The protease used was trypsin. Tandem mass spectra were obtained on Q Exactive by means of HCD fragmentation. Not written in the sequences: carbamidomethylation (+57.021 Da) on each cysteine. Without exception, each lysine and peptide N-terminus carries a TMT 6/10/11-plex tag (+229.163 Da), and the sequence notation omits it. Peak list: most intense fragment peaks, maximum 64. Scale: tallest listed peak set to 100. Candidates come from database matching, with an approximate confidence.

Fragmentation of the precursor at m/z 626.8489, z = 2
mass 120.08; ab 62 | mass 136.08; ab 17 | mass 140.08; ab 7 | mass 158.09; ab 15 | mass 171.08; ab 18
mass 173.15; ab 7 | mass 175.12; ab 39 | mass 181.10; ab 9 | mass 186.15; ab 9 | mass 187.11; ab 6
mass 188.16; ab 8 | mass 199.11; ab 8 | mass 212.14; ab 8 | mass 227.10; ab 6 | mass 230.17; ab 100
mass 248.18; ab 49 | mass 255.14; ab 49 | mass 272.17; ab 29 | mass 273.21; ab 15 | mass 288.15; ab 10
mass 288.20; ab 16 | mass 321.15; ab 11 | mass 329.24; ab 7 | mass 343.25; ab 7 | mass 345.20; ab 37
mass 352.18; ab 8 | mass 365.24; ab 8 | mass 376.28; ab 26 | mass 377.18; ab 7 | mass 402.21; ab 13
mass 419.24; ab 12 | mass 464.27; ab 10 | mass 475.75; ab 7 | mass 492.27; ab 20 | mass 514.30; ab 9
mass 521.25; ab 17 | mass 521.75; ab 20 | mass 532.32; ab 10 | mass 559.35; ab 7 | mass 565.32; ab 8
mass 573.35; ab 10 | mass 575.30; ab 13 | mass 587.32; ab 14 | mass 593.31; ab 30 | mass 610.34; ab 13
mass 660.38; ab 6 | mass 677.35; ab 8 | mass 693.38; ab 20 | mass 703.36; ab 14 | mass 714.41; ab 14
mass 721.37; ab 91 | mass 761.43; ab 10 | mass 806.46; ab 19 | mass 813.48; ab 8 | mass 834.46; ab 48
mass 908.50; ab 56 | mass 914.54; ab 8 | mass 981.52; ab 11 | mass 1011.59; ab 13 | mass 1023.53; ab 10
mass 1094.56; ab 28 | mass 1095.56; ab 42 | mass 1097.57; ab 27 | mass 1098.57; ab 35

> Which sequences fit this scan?
DFTQLFPR, very high

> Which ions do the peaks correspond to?
120.08 = F immonium, 158.09 = y1-17, 175.12 = y1, 230.17 = cleaved tag, 255.14 = y2-17, 272.17 = y2, 345.20 = b1, 377.18 = int(FTQ), 402.21 = y3-17, 419.24 = y3, 464.27 = a2, 492.27 = b2, 532.32 = y4, 565.32 = a3, 575.30 = b3-18, 593.31 = b3, 660.38 = y5, 693.38 = a4, 703.36 = b4-18, 721.37 = b4, 761.43 = y6, 806.46 = a5, 834.46 = b5, 908.50 = y7, 981.52 = b6

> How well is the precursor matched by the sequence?
The m/z should be 626.8480 in theory, so the error is +1.4 ppm.

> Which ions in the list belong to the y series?
y1, y2, y3, y4, y5, y6 and y7.

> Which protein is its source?
Mitogen-activated protein kinase 13 (MAPK13, O15264), residues 269 to 276.